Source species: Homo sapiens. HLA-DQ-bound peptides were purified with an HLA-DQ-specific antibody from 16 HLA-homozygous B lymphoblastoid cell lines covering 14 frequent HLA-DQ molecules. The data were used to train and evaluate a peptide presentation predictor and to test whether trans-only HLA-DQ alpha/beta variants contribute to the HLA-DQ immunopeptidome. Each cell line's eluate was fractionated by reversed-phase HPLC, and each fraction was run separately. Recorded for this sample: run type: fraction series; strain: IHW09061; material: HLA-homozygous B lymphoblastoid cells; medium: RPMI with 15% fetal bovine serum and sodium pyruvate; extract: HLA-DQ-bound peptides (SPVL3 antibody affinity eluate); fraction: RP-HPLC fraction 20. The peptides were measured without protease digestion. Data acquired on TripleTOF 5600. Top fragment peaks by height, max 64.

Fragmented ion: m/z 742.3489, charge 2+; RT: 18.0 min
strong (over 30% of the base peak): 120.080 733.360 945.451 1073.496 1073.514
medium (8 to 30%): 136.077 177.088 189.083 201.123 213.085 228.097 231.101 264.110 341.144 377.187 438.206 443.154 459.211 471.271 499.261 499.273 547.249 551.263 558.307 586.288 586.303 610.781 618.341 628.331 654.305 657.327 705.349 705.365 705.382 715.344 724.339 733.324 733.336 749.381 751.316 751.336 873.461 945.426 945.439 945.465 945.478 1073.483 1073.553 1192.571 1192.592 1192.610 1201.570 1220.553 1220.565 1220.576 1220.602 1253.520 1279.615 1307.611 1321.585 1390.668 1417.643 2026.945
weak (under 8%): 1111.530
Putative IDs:
1. DLNRSFPDQFSTG, probability 99%
Molecular formula: C64H94N18O23 | Calculated monoisotopic mass: 1482.6739 Da | Error: +6.3 ppm | Intensity explained: 44% | Bond coverage: 7 of 12 | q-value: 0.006 | Species: Homo sapiens | Measured neutral mass: 1482.683 Da | Residues whose order the peaks leave open: D1-R4, P7-D8, T12-G13
Assigned peaks: 120.08 F immonium; 177.09 y2; 201.12 a2; 264.11 y3; 341.14 internal-PDQ; 471.27 a4; 499.26 b4; 586.29 b5; 610.78 b10++; 654.31 b11++; 705.37 a6; 715.34 b6-H2O; 733.32 y7-H2O; 733.34 parent-H2O++; 733.36 b6; 751.32 y7; 945.44 b8; 1073.50 b9; 1192.57 a10; 1220.57 b10; 1279.62 a11; 1307.61 b11; 1390.67 b12-H2O